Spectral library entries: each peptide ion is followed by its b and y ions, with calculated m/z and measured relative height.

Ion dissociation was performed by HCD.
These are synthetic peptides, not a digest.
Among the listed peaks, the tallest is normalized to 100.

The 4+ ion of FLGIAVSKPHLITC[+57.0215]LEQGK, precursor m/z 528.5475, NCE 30
147.1128 30 y_1
204.1343 12 y_2
261.1598 48 b_2
318.1812 15 b_3
332.1928 14 y_3
388.5694 5 b_11+++
418.2025 8 y_7++
431.2653 6 b_4
461.2354 22 y_4
525.8083 11 b_10++
537.2958 16 y_14+++
560.9749 29 y_15+++
574.3195 28 y_5
598.6696 7 y_16+++
617.6768 65 y_17+++
648.3425 30 y_11++
655.3715 28 y_18+++
734.3502 21 y_6
755.9059 61 y_13++
805.4402 41 y_14++
835.3978 46 y_7
840.9587 100 y_15++
948.4819 15 y_8
1295.6776 12 y_11

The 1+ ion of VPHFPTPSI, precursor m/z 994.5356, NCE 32
197.1284 3 b_2
316.1867 100 y_3
334.1874 65 b_3
417.2344 8 y_4
481.2558 76 b_4
514.2871 47 y_5
661.3555 45 y_6
679.3562 16 b_6
798.4145 49 y_7
895.4672 18 y_8

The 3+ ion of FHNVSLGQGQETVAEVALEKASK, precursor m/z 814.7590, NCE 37
147.1128 36 y_1
234.1448 11 y_2
285.1346 100 b_2
305.1819 27 y_3
399.1775 36 b_3
433.2769 33 y_4
470.7354 20 b_9++
498.2459 44 b_4
562.3195 23 y_5
585.2780 25 b_5
599.2860 19 b_11++
675.4036 31 y_6
698.3621 28 b_6
746.4407 31 y_7
755.3835 28 b_7
845.5091 39 y_8
883.4421 33 b_8
884.4366 23 b_17++
940.4636 30 b_9
974.5517 20 y_9
1045.5887 57 y_10
1069.5475 16 b_20++
1144.6572 20 y_11
1245.7048 16 y_12

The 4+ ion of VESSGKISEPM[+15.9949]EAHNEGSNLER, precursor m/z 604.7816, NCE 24
175.1190 1 y_1
229.1183 19 b_2
316.1503 1 b_3
459.2324 1 b_9++
500.5563 13 y_13+++
528.2469 1 y_9++
531.2885 1 y_4
563.7654 1 y_10++
600.2686 15 b_17+++
618.3206 1 y_5
628.2867 1 y_11++
652.9742 1 y_17+++
671.9813 4 y_18+++
675.3420 1 y_6
700.9920 7 y_19+++
701.8044 1 y_12++
730.0027 100 y_20+++
750.3308 14 y_13++
773.0169 25 y_21+++
804.3846 1 y_7
814.8521 1 y_14++
858.3681 5 y_15++
914.9102 2 y_16++
917.4575 2 b_9
918.4276 2 y_8